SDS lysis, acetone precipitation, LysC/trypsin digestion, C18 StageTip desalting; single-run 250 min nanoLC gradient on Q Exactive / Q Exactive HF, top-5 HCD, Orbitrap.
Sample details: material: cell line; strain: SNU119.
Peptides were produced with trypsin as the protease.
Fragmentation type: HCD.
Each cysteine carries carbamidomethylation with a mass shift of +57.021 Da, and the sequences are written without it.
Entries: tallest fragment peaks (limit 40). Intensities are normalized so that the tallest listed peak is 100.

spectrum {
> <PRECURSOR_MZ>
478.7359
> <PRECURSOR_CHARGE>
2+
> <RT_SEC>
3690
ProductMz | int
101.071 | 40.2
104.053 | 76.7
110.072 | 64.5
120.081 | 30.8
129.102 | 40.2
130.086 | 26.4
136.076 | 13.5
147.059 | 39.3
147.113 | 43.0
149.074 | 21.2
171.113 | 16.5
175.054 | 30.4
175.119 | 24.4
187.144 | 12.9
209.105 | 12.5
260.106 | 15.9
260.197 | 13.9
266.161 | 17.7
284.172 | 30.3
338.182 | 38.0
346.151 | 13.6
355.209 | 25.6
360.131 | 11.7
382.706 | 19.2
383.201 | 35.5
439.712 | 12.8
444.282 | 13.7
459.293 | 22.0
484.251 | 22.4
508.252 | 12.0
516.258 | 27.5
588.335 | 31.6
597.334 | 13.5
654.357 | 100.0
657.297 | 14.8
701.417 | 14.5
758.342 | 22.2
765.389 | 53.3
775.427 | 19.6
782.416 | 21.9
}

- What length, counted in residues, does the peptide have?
  Residues: 8.

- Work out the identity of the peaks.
  Imm-Q: 101.071
Imm-M: 104.053
Imm-H: 110.072
y1-H2O: 129.102
y1-NH3: 130.086
a1: 147.059
y1: 147.113
internal GL: 171.113
b1: 175.054
internal AH: 209.105
y2-H2O: 266.161
y2: 284.172
y3-NH3: 338.182
y3: 355.209
b3: 360.131
y7-H2O^2: 382.706
y7-NH3^2: 383.201
y4: 484.251
y5: 597.334
y6: 654.357
y7-NH3: 765.389
y7: 782.416

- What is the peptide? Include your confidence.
  [Carbamyl]-MQGLEAHK
Confidence in the match: 99%
Close rivals: none found

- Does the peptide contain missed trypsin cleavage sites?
  It has none.

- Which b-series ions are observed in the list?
  b1 and b3.